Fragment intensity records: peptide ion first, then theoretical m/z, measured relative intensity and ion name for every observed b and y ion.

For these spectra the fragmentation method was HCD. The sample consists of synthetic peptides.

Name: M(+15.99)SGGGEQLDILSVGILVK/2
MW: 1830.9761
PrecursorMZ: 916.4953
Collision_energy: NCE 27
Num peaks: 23
147.113 80 y1
235.075 390 b2
246.181 230 y2
292.096 120 b3
349.118 180 b4
359.265 430 y3
406.139 150 b5
529.371 999 y5
535.182 270 b6
628.439 180 y6
663.240 220 b7
715.471 709 y7
828.555 729 y8
891.351 260 b9
941.639 440 y9
1004.435 230 b10
1056.666 739 y10
1169.750 500 y11
1297.809 390 y12
1426.852 140 y13
1483.873 210 y14
1540.895 190 y15
1597.916 150 y16

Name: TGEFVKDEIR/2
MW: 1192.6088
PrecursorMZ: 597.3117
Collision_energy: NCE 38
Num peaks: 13
159.076 859 b2
175.119 739 y1
288.119 999 b3
288.203 889 y2
330.687 100 y5(2+)
380.222 40 y6(2+)
417.246 500 y3
435.187 140 b4
453.756 40 y7(2+)
532.273 470 y4
660.367 859 y5
759.436 380 y6
906.504 160 y7

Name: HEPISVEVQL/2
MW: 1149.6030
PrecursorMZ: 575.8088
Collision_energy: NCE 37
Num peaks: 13
132.102 180 y1
260.160 160 y2
267.109 649 b2
332.177 10 b6(2+)
359.229 10 y3
364.162 10 b3
396.698 20 b7(2+)
477.246 170 b4
564.278 260 b5
663.346 360 b6
792.389 999 b7
891.457 150 b8
1019.516 20 b9

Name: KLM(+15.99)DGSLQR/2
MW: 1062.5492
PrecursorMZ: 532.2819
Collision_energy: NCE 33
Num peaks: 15
175.119 416 y1
242.186 146 b2
303.178 62 y2
389.222 62 b3
411.692 83 y7(2+)
416.262 83 y3
468.234 125 y8(2+)
503.294 62 y4
504.249 187 b4
560.315 937 y5
675.342 791 y6
761.386 83 b7
822.377 999 y7
889.445 62 b8
935.461 749 y8

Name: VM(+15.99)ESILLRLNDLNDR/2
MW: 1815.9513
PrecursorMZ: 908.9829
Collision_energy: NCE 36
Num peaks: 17
175.119 949 y1
247.111 80 b2
290.146 30 y2
376.154 30 b3
404.189 30 y3
463.186 30 b4
479.773 30 b8(2+)
517.273 999 y4
564.810 30 y9(2+)
621.352 50 y10(2+)
632.300 40 y5
677.894 30 y11(2+)
721.410 380 y12(2+)
746.343 110 y6
785.931 100 y13(2+)
859.427 280 y7
1300.693 40 b11

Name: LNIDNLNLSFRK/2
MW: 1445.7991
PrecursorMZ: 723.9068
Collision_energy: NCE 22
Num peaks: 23
147.113 82 y1
228.134 999 b2
303.214 122 y2
341.218 163 b3
450.282 143 y3
456.245 449 b4
496.288 204 y8(2+)
537.314 469 y4
553.801 163 y9(2+)
570.288 122 b5
610.343 856 y10(2+)
650.398 204 y5
650.854 122 b11(2+)
667.365 530 y11(2+)
683.372 163 b6
764.441 510 y6
797.415 82 b7
877.525 204 y7
910.499 102 b8
991.568 449 y8
1106.595 489 y9
1219.679 224 y10
1300.701 82 b11

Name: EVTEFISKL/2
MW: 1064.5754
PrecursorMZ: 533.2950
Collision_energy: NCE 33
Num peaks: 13
132.102 115 y1
229.118 311 b2
260.197 442 y2
330.166 49 b3
347.229 999 y3
419.239 16 y7(2+)
459.209 65 b4
460.313 475 y4
606.277 33 b5
607.381 884 y5
736.424 311 y6
837.472 770 y7
936.540 33 y8

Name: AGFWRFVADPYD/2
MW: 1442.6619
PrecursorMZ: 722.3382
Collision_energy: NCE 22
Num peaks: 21
276.134 20 b3
297.108 80 y2
394.161 999 y3
462.214 10 b4
509.188 280 y4
525.761 110 b9(2+)
574.288 350 b10(2+)
580.225 120 y5
584.775 20 y9(2+)
618.315 40 b5
655.819 210 b11(2+)
658.309 30 y10(2+)
679.293 20 y6
765.383 30 b6
826.362 20 y7
864.452 250 b7
935.489 300 b8
982.463 30 y8
1050.516 879 b9
1147.568 60 b10
1168.542 50 y9

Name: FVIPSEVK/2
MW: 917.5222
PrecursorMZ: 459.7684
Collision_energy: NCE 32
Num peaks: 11
147.113 40 y1
246.181 150 y2
247.144 669 b2
280.158 80 y5(2+)
336.700 30 y6(2+)
360.228 10 b3
375.224 40 y3
462.256 100 y4
559.309 999 y5
672.393 519 y6
771.461 50 y7

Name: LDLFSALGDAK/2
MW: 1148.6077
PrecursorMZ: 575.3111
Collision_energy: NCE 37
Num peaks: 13
147.113 120 y1
218.150 549 y2
229.118 819 b2
333.177 160 y3
342.202 180 b3
390.198 509 y4
503.282 440 y5
574.320 330 y6
647.340 20 b6
661.352 999 y7
808.420 649 y8
921.504 250 y9
1036.531 170 y10

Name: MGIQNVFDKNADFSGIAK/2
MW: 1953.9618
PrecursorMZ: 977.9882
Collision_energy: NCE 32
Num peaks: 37
147.113 430 y1
189.069 400 b2
218.150 999 y2
302.153 410 b3
331.234 140 y3
388.255 350 y4
430.212 330 b4
475.287 380 y5
517.260 40 b9(2+)
544.255 280 b5
622.356 659 y6
643.323 430 b6
667.314 140 b12(2+)
737.383 240 y7
763.386 140 y14(2+)
784.364 30 b14(2+)
790.392 150 b7
808.420 220 y8
812.875 70 b15(2+)
827.415 190 y15(2+)
883.957 100 y16(2+)
905.419 250 b8
912.468 80 y17(2+)
922.463 420 y9
1033.514 80 b9
1050.558 500 y10
1147.556 130 b10
1165.585 420 y11
1218.594 70 b11
1312.653 909 y12
1333.620 150 b12
1411.722 210 y13
1480.689 40 b13
1525.765 260 y14
1624.742 60 b15
1653.823 60 y15
1737.827 40 b16